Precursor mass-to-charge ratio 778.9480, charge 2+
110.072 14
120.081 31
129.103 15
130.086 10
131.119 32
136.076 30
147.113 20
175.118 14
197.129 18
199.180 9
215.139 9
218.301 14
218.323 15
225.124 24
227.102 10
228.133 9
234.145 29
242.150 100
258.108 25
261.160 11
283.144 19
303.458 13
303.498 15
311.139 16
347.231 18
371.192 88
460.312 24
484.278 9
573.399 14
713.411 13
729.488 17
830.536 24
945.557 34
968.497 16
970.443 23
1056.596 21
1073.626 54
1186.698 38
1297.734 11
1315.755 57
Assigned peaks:
  129.10 y1-H2O
  130.09 y1-NH3
  147.11 y1
  225.12 b2-NH3
  234.15 y2
  242.15 b2
  258.11 internal-QE
  347.23 y3
  371.19 b3
  460.31 y4
  484.28 b4
  573.40 y5
  713.41 y13-H2O^2
  729.49 y7
  830.54 y8
  945.56 y9
  1056.60 y10-NH3
  1073.63 y10
  1186.70 y11
  1297.73 y12-H2O
  1315.76 y12
Possible identities:
1. IQEIQDTGVILLSK - almost certain
Modifications: none
Chemical formula: C69H121N17O23
Theoretical neutral mass: 1555.8821 Da
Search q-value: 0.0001
Protein: Karst, isoform E (kst, A8JNJ6)
Position in protein: 2353-2366
Neutral mass: 1555.881 Da
Order not fixed by the main ion series: I1-Q2, G8-V9

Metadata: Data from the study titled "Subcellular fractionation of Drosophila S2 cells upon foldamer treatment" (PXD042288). Species: Drosophila melanogaster. Recorded for this sample: material: cultured cells; medium: Schneider's Drosophila medium; time: 48 h. Enzyme used for proteolysis: trypsin. Spectra were acquired by HCD fragmentation; the instrument was Q Exactive HF.